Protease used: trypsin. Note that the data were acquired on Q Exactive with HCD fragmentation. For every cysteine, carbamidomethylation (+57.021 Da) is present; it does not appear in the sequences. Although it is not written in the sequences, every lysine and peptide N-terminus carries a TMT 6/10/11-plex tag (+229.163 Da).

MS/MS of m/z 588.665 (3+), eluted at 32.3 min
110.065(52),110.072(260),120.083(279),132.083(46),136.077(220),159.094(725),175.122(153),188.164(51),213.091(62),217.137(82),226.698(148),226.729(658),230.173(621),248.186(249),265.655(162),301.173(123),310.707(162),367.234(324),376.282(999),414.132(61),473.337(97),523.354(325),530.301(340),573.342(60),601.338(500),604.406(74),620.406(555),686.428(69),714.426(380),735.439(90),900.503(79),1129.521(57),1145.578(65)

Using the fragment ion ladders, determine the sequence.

Charge 3+ and m/z 588.665 put the neutral mass of the precursor at 1762.973 Da.

The y series is read from the C-terminus and starts from water plus a proton (19.018):
y1 376.282: +357.264 = K(+229.16)
y2 523.354: +147.072 = F
y3 620.406: +97.052 = P
y4 735.439: +115.033 = D
From the last y ion to the intact peptide (MH+): 1028.54 = an open gap

b series, N-terminal residue first, counted from a proton (1.007):
b1 367.234: +366.227 = H with the terminal +229.16
b2 530.301: +163.067 = Y
b3 601.338: +71.037 = A
b4 714.426: +113.088 = L/I
b5 900.503: +186.077 = W

Across the two ladders, b 900.503 to the complement of y 735.439: 129.05 = E

The matching sequence is HYALWEDPFK, which has a calculated mass of 1762.945 Da. The steps do not tell L from I, so the letters chosen there are not shown by the ladders.

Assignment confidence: secure
Fragment ions: y1 = 376.282 | y2 = 523.354 | y3 = 620.406 | y3^2 = 310.707 | y4 = 735.439 | b1 = 367.234 | b2 = 530.301 | b2^2 = 265.655 | b3 = 601.338 | b3^2 = 301.173 | b4 = 714.426 | b5 = 900.503 | a3 = 573.342 | a4 = 686.428 | int(DP) = 213.091 | H immonium = 110.072 | F immonium = 120.083 | Y immonium = 136.077 | W immonium = 159.094 | tag ion = 230.173